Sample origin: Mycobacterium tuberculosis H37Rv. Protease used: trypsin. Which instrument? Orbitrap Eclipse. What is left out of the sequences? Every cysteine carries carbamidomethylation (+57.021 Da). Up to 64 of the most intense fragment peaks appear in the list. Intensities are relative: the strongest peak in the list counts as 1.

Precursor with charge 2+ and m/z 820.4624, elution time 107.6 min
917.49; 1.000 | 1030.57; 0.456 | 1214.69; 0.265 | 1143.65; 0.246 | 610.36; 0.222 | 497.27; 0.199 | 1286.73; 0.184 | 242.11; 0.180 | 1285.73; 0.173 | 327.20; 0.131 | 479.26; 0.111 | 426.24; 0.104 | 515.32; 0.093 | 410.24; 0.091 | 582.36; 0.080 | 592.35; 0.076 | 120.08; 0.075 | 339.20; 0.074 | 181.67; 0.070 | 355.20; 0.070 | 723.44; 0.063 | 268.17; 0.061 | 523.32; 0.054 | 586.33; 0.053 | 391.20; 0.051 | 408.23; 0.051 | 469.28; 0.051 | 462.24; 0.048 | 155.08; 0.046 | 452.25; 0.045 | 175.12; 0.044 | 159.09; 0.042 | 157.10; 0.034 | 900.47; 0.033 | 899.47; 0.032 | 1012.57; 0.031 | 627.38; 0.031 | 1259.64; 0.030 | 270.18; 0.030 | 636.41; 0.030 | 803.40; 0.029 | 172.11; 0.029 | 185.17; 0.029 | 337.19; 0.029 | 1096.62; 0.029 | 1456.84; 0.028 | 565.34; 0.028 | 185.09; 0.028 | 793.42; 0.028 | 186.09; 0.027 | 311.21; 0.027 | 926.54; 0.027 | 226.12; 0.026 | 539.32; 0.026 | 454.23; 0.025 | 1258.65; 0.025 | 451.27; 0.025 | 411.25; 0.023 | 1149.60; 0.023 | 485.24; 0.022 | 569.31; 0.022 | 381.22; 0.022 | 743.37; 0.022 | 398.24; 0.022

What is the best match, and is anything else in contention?
SPGLAAILPSFPSNLR, confident, 99%

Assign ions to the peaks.
y8+ at 917.49; y9+ at 1030.57; y11+ at 1214.69; y10+ at 1143.65; b7+ at 610.36; b6+ at 497.27; y12+ isotope at 1286.73; b3+ at 242.11; y12+ at 1285.73; a4+ at 327.20; b6-H2O+ at 479.26; b5+ at 426.24; int. PGLAA at 410.24; a7+ at 582.36; b7-H2O+ at 592.35; imm(F) at 120.08; int. PGLA at 339.20; b4+ at 355.20; b8+ at 723.44; int. PGL at 268.17; int. PGLAAI at 523.32; y5+ at 586.33; b5-H2O+ at 408.23; a6+ at 469.28; int. PG at 155.08; y1+ at 175.12; a2+ at 157.10; y8-NH3+ at 900.47; y8-H2O+ at 899.47; y7-NH3+ at 803.40; b4-H2O+ at 337.19; b2+ at 185.09; y5-NH3+ at 569.31; a5+ at 398.24